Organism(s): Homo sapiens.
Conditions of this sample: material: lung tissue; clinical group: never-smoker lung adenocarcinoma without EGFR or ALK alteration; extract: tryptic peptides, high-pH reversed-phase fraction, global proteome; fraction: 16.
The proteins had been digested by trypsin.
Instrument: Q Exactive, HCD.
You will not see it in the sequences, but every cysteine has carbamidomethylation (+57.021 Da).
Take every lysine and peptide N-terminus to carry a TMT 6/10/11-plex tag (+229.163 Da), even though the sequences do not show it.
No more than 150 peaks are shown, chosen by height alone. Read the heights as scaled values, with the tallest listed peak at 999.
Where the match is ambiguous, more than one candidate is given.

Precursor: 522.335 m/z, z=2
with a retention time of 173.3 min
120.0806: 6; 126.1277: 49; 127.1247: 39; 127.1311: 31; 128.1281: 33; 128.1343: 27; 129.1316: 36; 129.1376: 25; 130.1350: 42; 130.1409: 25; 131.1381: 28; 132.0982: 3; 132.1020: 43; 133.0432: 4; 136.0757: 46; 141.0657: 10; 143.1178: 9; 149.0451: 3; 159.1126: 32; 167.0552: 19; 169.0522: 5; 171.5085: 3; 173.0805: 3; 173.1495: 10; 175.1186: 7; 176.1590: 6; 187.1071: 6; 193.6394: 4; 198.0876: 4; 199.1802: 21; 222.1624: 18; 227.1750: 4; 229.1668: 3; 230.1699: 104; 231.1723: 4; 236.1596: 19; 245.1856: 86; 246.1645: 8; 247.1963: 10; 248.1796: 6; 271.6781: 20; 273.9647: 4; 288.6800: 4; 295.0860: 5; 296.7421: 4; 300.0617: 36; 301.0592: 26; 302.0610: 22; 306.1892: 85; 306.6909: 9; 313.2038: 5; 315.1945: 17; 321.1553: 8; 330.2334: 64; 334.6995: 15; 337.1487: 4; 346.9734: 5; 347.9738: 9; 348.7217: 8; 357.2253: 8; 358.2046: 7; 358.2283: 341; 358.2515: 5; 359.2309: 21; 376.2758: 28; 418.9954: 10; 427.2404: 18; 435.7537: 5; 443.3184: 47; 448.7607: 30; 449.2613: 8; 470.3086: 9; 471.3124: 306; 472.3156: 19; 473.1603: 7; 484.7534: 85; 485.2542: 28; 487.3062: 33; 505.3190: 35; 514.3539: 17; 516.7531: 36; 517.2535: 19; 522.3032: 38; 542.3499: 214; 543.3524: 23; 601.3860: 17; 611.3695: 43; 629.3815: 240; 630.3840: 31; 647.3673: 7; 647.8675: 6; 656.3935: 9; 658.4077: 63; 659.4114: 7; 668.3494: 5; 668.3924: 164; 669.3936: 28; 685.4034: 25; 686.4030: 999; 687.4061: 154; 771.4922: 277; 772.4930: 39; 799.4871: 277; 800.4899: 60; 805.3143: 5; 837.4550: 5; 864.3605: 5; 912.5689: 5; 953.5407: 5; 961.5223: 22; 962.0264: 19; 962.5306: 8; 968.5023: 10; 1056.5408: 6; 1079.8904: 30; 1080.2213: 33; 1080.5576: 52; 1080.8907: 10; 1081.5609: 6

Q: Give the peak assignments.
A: b5 (686.4030), b1 (358.2283), b2 (471.3124), a6 (771.4922), b6 (799.4871), b4 (629.3815), b3 (542.3499), b5-H2O (668.3924), b5 isotope (687.4061), whole tag (230.1699), y2 (245.1856), a1 (330.2334), a5 (658.4077), b6 isotope (800.4899), reporter ion (126.1277), a2 (443.3184), y1 (132.1020), b4-H2O (611.3695), reporter ion (130.1350), a6 isotope (772.4930), reporter ion (127.1247), reporter ion (129.1316), reporter ion (128.1281), reporter ion (127.1311), b4 isotope (630.3840), reporter ion (131.1381), b5-H2O isotope (669.3936), reporter ion (128.1343), reporter ion (130.1409), reporter ion (129.1376), b3 isotope (543.3524), b1 isotope (359.2309), b2 isotope (472.3156), a3 (514.3539), a4 (601.3860), a5 isotope (659.4114), b7 (912.5689), y2-H2O (227.1750), whole tag isotope (231.1723)

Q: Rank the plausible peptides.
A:
1. QLASGLLL - almost certain, 99%

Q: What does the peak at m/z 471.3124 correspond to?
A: m/z 471.3124: b2, the first 2 residues (QL), charge 1+.